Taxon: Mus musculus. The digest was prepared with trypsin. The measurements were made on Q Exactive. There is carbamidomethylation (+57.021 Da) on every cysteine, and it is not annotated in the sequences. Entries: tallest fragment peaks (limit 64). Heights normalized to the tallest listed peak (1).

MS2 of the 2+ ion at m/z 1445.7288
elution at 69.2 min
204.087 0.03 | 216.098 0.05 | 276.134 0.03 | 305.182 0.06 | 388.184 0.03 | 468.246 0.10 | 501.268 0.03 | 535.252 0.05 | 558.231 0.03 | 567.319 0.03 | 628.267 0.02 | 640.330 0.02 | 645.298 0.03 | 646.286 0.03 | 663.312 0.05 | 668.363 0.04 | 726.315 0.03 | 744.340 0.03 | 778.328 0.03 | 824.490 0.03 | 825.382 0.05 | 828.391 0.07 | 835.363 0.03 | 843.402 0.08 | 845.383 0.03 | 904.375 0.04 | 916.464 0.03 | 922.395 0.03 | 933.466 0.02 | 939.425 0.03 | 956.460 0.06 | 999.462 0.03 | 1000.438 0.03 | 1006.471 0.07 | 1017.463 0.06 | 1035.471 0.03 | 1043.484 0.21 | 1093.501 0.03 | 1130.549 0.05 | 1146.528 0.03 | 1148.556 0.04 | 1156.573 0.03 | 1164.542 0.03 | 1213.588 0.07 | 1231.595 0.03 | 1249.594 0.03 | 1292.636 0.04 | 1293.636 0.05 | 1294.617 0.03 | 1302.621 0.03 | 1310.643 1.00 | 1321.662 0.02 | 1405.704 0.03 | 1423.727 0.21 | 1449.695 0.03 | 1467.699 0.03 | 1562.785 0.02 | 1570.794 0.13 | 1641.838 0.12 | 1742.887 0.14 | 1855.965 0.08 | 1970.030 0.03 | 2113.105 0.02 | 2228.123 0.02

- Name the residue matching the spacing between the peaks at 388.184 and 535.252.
  That is a gap of 147.068, so it matches phenylalanine (F) (residue mass 147.068).

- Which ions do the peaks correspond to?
  - 1310.643: y12
- 1423.727: y13
- 1043.484: y9
- 1742.887: y16
- 1570.794: y14
- 1641.838: y15
- 468.246: y4
- 1855.965: y17
- 828.391: y7
- 1213.588: y11
- 1017.463: b10-H2O
- 956.460: y8
- 305.182: y3
- 535.252: b5
- 1293.636: y12-NH3
- 216.098: SQ internal
- 1130.549: b11-H2O
- 663.312: b6
- 668.363: y6
- 1292.636: y12-H2O
- 904.375: b9-H2O
- 1148.556: b11
- 1449.695: b14-H2O
- 276.134: QF internal
- 567.319: y5
- 1302.621: b13-H2O
- 835.363: b8
- 1231.595: b12-H2O
- 645.298: b6-H2O
- 778.328: b7
- 646.286: b6-NH3
- 1405.704: y13-H2O
- 1156.573: y10
- 388.184: b4
- 1467.699: b14
- 939.425: y8-NH3
- 1035.471: b10
- 1249.594: b12
- 922.395: b9
- 2228.123: y21
- 2113.105: y20
- 1562.785: b15-H2O

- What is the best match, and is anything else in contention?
  ATSQFQN[+0.9840]GSLLTAFLPGISQCTVYSAK
Match probability: 99%

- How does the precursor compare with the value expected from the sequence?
  The calculated value is m/z 1445.7182, and the resulting error is +7.3 ppm.

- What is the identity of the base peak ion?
  What appears at m/z 1310.643 is y12, namely the last 12 residues (PGISQCTVYSAK), charge 1+.

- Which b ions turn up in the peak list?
  b4, b5, b6, b7, b8, b9, b10, b11, b12 and b14.